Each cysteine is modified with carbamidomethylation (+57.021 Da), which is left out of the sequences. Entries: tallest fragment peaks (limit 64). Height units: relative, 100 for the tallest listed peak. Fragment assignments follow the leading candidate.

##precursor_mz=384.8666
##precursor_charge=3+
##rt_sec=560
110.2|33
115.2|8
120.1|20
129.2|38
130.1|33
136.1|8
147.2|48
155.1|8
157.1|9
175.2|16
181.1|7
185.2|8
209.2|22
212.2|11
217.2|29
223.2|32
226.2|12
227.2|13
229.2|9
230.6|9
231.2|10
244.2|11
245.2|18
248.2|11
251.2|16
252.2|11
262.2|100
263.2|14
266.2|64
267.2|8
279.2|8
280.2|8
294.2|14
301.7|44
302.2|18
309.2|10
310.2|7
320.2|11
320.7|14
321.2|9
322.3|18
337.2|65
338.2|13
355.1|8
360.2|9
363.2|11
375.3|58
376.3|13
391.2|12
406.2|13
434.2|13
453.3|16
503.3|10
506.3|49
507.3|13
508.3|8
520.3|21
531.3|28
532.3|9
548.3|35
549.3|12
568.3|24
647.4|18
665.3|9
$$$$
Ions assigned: y2 (262.2) | b4 (337.2) | b3 (266.2) | y3 (375.3) | y4 (506.3) | y1 (147.2) | b2 or y1-H2O (129.2) | b6 or y10^2 (548.3) | imm H (110.2) | y2-NH3 (245.2) | b7 (647.4) | b5 (434.2) | y3 M+1 (376.3) | y4 M+1 (507.3) | y2-H2O (244.2) | b3-H2O (248.2) | a4 (309.2)
ID: GAHAPNVMIDK [99%]
Modifications: none
Elemental formula: C49H81N15O15S
Calculated monoisotopic mass: 1151.5757 Da
Precursor mass error: +1.9 ppm
Backbone bonds with an ion: 7 of 10
Species: Nitrosopumilus maritimus
Measured neutral mass: 1151.578 Da
Stretches of unproven order: G1-H3, N6-V7

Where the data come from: Biological source: Nitrosopumilus maritimus SCM1. The sample: strain: SCM1; material: whole cells; medium: trace metal clean medium with 1 mM ammonia. Digestion of the proteins employed trypsin. The mass spectrometer was Orbitrap Fusion. Expect fragment mass errors of up to 0.5 m/z.